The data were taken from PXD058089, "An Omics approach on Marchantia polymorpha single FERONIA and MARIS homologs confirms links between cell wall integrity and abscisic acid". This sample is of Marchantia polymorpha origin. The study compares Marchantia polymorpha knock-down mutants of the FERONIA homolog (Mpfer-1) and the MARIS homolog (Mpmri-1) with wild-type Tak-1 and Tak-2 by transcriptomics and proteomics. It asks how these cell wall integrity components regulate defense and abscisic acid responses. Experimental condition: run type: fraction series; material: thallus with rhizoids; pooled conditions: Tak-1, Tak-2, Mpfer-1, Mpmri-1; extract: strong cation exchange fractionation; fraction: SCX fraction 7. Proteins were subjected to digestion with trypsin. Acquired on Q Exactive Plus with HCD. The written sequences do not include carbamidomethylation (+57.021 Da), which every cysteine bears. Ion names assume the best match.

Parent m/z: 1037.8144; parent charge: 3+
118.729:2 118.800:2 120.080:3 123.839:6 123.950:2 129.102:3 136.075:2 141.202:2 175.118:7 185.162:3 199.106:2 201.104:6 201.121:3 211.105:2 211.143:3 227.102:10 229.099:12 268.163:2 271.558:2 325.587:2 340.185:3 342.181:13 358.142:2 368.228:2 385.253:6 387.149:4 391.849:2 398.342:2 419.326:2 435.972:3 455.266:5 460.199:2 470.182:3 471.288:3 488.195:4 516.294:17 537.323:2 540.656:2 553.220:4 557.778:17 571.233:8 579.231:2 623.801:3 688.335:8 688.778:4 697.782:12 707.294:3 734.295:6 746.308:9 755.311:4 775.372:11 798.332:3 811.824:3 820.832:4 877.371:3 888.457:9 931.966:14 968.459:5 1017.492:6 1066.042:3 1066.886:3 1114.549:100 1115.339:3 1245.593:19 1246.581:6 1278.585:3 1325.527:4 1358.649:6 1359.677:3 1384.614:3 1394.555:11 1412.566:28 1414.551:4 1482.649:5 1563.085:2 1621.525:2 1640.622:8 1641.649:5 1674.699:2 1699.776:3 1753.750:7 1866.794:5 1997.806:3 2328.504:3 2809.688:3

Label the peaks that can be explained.
- y1 +R, 175.12
- y3 +PL, 385.25
- y4 +M, 516.29
- y6 +GD, 688.34
- y7 +S, 775.37
- y8 +I, 888.46
- y9 +E, 1017.49
- y10 +P, 1114.55
- y10(2+), 557.78
- y11 +M, 1245.59
- y12 +L, 1358.65
- b4, 387.15
- b5 +T, 488.20
- b12, 1325.53
- b13 +S, 1412.57
- b14(2+) +P, 755.31
- b15(2+) +M, 820.83
- b16 +L, 1753.75
- b16(2+), 877.37
- y3-17, 368.23
- b5-18, 470.18
- b6-18, 571.23
- b7-18, 734.30
- b13-18, 1394.56
- b13-18(2+), 697.78
- b14-18(2+), 746.31
- b15-18(2+), 811.82
- a5, 460.20
- int PE-28, 199.11
- int PM-28, 201.10
- int IS, 201.12
- int PL, 211.14
- int PE, 227.10
- int PM, 229.10
- int PEI, 340.19
- int PML, 342.18
- int MPE, 358.14
- int PMLL, 455.27
- F immonium, 120.08
- Y immonium, 136.08

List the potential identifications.
(ac)-ATDGTTYFMSHASPMLLMPEISGDMPLR (0.99)